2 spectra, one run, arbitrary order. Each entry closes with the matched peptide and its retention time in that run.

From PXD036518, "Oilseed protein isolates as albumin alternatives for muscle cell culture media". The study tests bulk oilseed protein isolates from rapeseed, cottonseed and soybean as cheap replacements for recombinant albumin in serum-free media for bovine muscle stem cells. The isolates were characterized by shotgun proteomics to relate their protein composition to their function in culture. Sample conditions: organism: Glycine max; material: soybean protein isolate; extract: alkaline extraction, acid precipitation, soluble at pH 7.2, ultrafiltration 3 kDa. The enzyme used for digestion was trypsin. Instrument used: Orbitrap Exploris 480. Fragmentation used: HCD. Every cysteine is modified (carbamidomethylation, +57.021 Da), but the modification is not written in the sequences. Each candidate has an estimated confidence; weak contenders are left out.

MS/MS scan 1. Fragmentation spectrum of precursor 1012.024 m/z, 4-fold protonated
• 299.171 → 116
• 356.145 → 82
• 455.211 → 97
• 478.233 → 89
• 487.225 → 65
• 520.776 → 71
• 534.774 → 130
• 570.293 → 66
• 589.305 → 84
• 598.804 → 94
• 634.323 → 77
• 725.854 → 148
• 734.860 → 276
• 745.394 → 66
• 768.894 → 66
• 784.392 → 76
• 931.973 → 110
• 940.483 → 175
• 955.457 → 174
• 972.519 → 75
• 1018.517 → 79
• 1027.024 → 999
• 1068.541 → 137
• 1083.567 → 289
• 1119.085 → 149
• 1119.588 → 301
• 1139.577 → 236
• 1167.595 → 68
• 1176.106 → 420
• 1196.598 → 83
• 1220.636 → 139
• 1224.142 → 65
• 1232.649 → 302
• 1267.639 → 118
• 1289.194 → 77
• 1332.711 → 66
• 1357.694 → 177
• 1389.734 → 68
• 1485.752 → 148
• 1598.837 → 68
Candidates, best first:
1. TNDRPSIGNLAGANSLLNALPEEVIQHTFNLK(+27.99)SQQAR: good
Fragment ions: 1027.024 = y17++ | 1176.106 = y20++ | 1232.649 = y21++ | 1119.588 = y9 | 1083.567 = y18++ | 734.860 = b15++ | 1139.577 = b11 | 1357.694 = y11 | 940.483 = b19++ | 955.457 = b9 | 1119.085 = y19++ | 725.854 = b15-H2O++ | 1485.752 = y12 | 1220.636 = y10 | 1068.541 = b10 | 534.774 = b10++ | 1267.639 = b13 | 299.171 = internal-NLA | 931.973 = b19-NH3++ | 455.211 = internal-PEEV | 598.804 = b12++ | 478.233 = b9++ | 589.305 = y5 | 1196.598 = b12 | 356.145 = internal-PEE | 1018.517 = y17-NH3++ | 634.323 = b13++ | 1289.194 = y22++ | 784.392 = b7 | 972.519 = y8 | 1167.595 = y20-NH3++ | 1598.837 = y13 | 1389.734 = y24++ | 745.394 = y6 | 570.293 = b11++ | 1332.711 = y23++ | 487.225 = b4
Recorded at 65.5 min

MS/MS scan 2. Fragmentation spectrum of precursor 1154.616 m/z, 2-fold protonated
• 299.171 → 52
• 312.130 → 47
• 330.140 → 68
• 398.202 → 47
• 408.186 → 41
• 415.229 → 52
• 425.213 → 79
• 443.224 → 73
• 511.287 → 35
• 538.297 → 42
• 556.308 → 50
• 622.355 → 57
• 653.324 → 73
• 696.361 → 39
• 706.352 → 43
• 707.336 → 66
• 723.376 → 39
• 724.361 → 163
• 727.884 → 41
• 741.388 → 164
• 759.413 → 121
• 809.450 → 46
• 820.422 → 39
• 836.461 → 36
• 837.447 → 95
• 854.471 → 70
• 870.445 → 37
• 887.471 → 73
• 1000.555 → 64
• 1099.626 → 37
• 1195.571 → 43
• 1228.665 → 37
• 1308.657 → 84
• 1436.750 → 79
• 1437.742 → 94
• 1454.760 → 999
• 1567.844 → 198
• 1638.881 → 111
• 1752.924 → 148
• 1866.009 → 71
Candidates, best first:
1. GANSLLNALPEEVIQHTFNLK: firm
Fragment ions: 1454.760 = y12 | 1567.844 = y13 | 741.388 = b8 | 724.361 = b8-NH3 | 1752.924 = y15 | 759.413 = y6 | 1638.881 = y14 | 837.447 = b9-NH3 | 1437.742 = y12-NH3 | 1436.750 = y12-H2O | 425.213 = b5-H2O | 653.324 = b7-NH3 | 443.224 = b5 | 887.471 = y7 | 1866.009 = y16 | 854.471 = b9 | 330.140 = b4 | 1000.555 = y8 | 622.355 = y5 | 415.229 = a5 | 299.171 = internal-LNA | 556.308 = b6 | 312.130 = b4-H2O | 538.297 = b6-H2O | 727.884 = y12++ | 723.376 = b8-H2O | 870.445 = y7-NH3 | 1099.626 = y9 | 1228.665 = y10 | 836.461 = b9-H2O
Recorded at 65.5 min